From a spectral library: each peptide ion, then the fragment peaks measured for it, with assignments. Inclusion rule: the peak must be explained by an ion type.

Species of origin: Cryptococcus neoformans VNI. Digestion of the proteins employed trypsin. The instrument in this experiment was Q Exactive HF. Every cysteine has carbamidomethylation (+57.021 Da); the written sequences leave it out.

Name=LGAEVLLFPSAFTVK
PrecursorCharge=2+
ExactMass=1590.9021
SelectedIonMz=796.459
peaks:
70.0657 ... 26.6 <imm P>
72.0813 ... 24.2 <imm V>
74.0606 ... 5.2 <imm T>
84.0449 ... 5.2 <imm E-H2O>
84.0811 ... 3.8 <imm K-NH3>
86.0969 ... 100.0 <imm L/I>
102.0552 ... 5.1 <imm E>
120.0809 ... 25.2 <imm F>
129.1023 ... 5.6 <y1-H2O>
147.1126 ... 9.4 <y1>
171.1128 ... 5.8 <b2>
201.1228 ... 4.3 <int(TV)>
229.1188 ... 4.1 <int(EV)>
242.1493 ... 7.4 <b3>
258.1085 ... 4.0 <int(GAE)>
342.2014 ... 4.5 <int(EVL)>
343.1992 ... 4.2 <a4>
357.1754 ... 10.6 <int(GAEV)>
371.1923 ... 8.7 <b4>
442.2628 ... 5.9 <a5>
470.2598 ... 19.7 <b5>
555.3489 ... 5.9 <a6>
583.3439 ... 11.7 <b6>
696.4312 ... 6.4 <b7>
749.4172 ... 15.9 <y7>
896.4880 ... 5.6 <y8>
P(correct): 99%

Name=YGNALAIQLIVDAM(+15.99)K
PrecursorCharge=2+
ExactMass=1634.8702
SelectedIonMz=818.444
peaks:
72.0813 ... 35.8 <imm V>
84.0450 ... 8.6 <imm Q-NH3>
86.0969 ... 100.0 <imm L/I>
87.0557 ... 24.4 <imm N>
101.0713 ... 7.6 <imm Q>
129.1023 ... 13.7 <y1-H2O>
130.0863 ... 8.6 <y1-NH3>
136.0754 ... 62.6 <imm Y>
147.1125 ... 42.7 <y1>
185.1284 ... 10.7 <int(AL)>
199.1804 ... 42.7 <int(LI-CO)>
221.0918 ... 15.5 <b2>
227.1751 ... 66.3 <int(LI)>
243.1086 ... 15.1 <int(GNA)>
294.1481 ... 13.5 <y2>
298.2118 ... 67.8 <int(LAI)>
299.1703 ... 7.7 <int(NAL)>
335.1339 ... 66.4 <b3>
356.1920 ... 27.5 <int(GNAL)>
365.1848 ... 29.2 <y3>
378.1750 ... 24.7 <a4>
406.1711 ... 87.7 <b4>
480.2113 ... 60.6 <y4>
491.2590 ... 41.2 <a5>
502.2279 ... 34.8 <b5-NH3>
519.2557 ... 42.4 <b5>
562.2984 ... 14.5 <a6>
573.2667 ... 37.0 <b6-NH3>
579.2802 ... 41.0 <y5>
590.2908 ... 33.3 <b6>
686.3506 ... 31.7 <b7-NH3>
692.3633 ... 30.5 <y6>
703.3776 ... 14.0 <b7>
805.4443 ... 11.8 <y7>
1117.6196 ... 10.2 <y10>
P(correct): 99%